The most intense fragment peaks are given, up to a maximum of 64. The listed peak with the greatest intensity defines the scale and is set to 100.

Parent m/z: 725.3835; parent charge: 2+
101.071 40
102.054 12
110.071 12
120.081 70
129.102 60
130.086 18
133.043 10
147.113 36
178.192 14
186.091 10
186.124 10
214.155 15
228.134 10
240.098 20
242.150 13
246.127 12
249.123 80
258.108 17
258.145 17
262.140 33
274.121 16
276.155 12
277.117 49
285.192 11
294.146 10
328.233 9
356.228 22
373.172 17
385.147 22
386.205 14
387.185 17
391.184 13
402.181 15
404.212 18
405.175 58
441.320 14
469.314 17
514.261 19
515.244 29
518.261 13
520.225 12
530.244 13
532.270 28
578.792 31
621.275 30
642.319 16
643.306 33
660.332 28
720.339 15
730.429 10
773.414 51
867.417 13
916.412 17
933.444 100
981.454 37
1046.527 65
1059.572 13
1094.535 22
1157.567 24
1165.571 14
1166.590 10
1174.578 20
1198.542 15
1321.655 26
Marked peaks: 147.11 -> y1 +K | 262.14 -> y2 +D | 391.18 -> y3 +E | 520.23 -> y4 +E | 621.28 -> y5 +T | 720.34 -> y6 +V | 867.42 -> y7 +F | 981.45 -> y8 +N | 1094.54 -> y9 +I | 1165.57 -> y10 +A | 1321.66 -> y12 +GV | 186.12 -> b2 +KG | 285.19 -> b3 +V | 356.23 -> b4 +A | 469.31 -> b5 +I | 730.43 -> b7 +NF | 1059.57 -> b10 +VTE | 129.10 -> y1-H2O | 130.09 -> y1-NH3 | 373.17 -> y3-H2O | 328.23 -> a4 | 441.32 -> a5 | 228.13 -> internal-GVA | 102.05 -> imm. E | 120.08 -> imm. F
Assignment: KGVAINFVTEEDK
ID confidence: 99%
Molecular formula: C64H104N16O22 | Monoisotopic mass: 1448.7511 Da | Precursor mass error: +0.9 ppm | Bonds covered: 12 of 12 | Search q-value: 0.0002 | Observed mass: 1448.752 Da | Residues the ladder does not order: none

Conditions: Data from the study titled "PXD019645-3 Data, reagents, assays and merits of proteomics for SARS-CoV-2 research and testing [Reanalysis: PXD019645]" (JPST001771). Experimental condition: material: cells. The proteins had been digested by trypsin. Data acquired on Orbitrap Fusion Lumos.